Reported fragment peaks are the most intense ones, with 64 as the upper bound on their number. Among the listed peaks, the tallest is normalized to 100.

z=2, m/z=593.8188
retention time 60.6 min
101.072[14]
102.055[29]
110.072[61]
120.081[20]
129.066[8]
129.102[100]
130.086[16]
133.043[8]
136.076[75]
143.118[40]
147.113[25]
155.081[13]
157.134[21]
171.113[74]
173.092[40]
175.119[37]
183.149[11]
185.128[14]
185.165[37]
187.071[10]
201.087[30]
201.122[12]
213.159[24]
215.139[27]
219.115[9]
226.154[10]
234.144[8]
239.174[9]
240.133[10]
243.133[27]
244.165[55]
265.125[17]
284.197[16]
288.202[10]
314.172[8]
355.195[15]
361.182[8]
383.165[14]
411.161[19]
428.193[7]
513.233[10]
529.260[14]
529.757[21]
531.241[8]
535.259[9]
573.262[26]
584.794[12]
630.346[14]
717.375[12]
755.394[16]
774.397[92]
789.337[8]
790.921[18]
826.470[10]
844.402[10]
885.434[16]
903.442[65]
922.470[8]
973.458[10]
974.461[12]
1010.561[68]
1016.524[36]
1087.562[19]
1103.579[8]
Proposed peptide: VALEGSSGLEPK - confident, 99%
Modified residues: none; Chemical formula: C51H87N13O19; Monoisotopic mass: 1185.6241 Da; Matched intensity: 42%; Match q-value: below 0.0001; Source protein: Regulator of G-protein signaling 9 (Rgs9, O54828); Residues: 525-536; Taxon: Mus musculus; Measured neutral mass: 1185.623 Da; Order taken from the database: S7-E10
Ion assignments:
101.072[14] <?>
102.055[29] <Imm-E>
110.072[61] <?>
120.081[20] <?>
129.066[8] <?>
129.102[100] <y1-H2O>
130.086[16] <y1-NH3>
133.043[8] <?>
136.076[75] <?>
143.118[40] <a2>
147.113[25] <y1>
155.081[13] <?>
157.134[21] <?>
171.113[74] <b2>
173.092[40] <?>
175.119[37] <?>
183.149[11] <?>
185.128[14] <?>
185.165[37] <?>
187.071[10] <?>
201.087[30] <?>
201.122[12] <?>
213.159[24] <?>
215.139[27] <?>
219.115[9] <?>
226.154[10] <y2-H2O>
234.144[8] <?>
239.174[9] <?>
240.133[10] <?>
243.133[27] <?>
244.165[55] <y2>
265.125[17] <?>
284.197[16] <b3>
288.202[10] <?>
314.172[8] <int(ALE)>
355.195[15] <y3-H2O>
361.182[8] <?>
383.165[14] <?>
411.161[19] <?>
428.193[7] <?>
513.233[10] <?>
529.260[14] <?>
529.757[21] <?>
531.241[8] <?>
535.259[9] <?>
573.262[26] <?>
584.794[12] <?>
630.346[14] <y6>
717.375[12] <y7>
755.394[16] <?>
774.397[92] <y8>
789.337[8] <?>
790.921[18] <?>
826.470[10] <?>
844.402[10] <?>
885.434[16] <y9-H2O>
903.442[65] <y9>
922.470[8] <?>
973.458[10] <?>
974.461[12] <?>
1010.561[68] <?>
1016.524[36] <y10>
1087.562[19] <y11>
1103.579[8] <?>

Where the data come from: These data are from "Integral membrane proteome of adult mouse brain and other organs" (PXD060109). The sample is from Mus musculus. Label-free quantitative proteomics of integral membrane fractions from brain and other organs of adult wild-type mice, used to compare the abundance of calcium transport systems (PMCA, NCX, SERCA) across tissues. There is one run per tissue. Recorded for this sample: genotype: wild type; material: forebrain; extract: integral membrane fraction (carbonate-extracted); time: adult. Peptides were generated by digestion with trypsin.